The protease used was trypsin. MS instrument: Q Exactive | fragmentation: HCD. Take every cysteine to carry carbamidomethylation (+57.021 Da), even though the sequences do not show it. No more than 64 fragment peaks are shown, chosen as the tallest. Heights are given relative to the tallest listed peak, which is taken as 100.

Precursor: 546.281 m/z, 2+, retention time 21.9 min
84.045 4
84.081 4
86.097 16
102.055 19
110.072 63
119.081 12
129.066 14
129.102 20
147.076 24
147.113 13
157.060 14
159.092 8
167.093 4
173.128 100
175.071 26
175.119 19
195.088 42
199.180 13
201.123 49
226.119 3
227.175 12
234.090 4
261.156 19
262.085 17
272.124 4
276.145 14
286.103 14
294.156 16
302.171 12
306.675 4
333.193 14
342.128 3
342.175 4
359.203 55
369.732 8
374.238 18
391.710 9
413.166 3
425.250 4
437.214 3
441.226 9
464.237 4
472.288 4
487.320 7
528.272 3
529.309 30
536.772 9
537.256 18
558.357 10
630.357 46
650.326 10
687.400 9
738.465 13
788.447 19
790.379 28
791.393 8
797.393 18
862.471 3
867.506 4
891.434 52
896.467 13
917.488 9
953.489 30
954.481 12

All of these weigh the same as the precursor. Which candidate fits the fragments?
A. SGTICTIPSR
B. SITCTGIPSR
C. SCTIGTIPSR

Answer B: SITCTGIPSR. Match counts for b and y ions: 3 for A, 9 for B and 4 for C.

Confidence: secure, 99%
Matched peaks: 175.119 = y1; 359.203 = y3; 472.288 = y4; 529.309 = y5; 630.357 = y6; 790.379 = y7; 891.434 = y8; 201.123 = b2; 302.171 = b3; 342.175 = y3-NH3; 306.675 = y6-H2O++; 437.214 = y8-H2O++; 173.128 = a2; 86.097 = imm. L/I